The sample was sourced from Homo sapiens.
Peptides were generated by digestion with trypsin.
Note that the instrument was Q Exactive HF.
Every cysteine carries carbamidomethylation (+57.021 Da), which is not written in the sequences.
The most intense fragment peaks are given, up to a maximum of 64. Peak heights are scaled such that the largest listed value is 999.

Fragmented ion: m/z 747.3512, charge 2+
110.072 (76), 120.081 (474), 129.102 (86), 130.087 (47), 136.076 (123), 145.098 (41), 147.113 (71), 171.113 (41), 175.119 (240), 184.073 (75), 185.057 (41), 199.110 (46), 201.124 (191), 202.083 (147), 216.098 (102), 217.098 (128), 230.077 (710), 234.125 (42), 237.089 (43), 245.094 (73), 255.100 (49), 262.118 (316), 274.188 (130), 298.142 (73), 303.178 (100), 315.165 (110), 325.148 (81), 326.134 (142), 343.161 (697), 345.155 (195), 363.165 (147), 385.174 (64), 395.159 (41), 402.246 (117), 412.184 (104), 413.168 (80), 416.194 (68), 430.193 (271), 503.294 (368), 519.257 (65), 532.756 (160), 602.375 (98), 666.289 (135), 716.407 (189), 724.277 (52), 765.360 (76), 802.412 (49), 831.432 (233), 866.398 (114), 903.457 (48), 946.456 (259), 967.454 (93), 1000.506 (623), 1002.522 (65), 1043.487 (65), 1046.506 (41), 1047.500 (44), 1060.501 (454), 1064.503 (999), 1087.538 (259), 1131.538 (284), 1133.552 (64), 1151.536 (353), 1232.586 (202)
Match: no reliable match
Neutral mass: 1492.688 Da